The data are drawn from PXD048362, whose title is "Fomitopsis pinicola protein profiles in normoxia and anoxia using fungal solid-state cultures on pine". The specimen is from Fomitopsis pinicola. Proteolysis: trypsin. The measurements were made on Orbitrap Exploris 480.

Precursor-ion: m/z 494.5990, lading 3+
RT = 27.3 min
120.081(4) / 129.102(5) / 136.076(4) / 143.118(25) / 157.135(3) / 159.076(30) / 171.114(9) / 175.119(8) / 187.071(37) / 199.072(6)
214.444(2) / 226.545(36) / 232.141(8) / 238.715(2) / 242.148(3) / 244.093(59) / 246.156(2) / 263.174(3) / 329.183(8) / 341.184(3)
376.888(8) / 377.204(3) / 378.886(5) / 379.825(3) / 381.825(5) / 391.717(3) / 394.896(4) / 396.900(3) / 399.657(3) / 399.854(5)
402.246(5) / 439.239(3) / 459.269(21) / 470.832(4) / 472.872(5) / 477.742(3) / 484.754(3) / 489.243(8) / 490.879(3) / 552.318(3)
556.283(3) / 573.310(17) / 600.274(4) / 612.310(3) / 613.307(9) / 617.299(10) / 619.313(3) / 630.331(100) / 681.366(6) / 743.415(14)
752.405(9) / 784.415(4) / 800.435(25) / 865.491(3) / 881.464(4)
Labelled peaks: 175.12: y_1; 246.16: y_2; 489.24: y_4; 617.30: y_5; 439.24: b_4; 552.32: b_5; 681.37: b_6; 341.18: b_6++; 752.41: b_7; 865.49: b_8; 600.27: y_5-NH3
Interpretation: GRPQLEALQNEAR (90%)
Modifications: none | Error: +0.4 ppm | Explained intensity: 10% | Bonds covered: 8 of 12 | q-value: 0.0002 | Protein match: HECT-type E3 ubiquitin transferase (FOMPIDRAFT_1045646, S8EIH5) | Position in protein: 182-194 | Residues whose order the peaks leave open: G1-Q4, N10-E11
Likely interfering peptide: DAGLGNGGLGR (2+), giving 187.07: b_2; 232.14: y_2; 244.09: b_3; 402.25: y_4; 459.27: y_5; 573.31: y_6; 630.33: y_7; 743.42: y_8; 800.44: y_9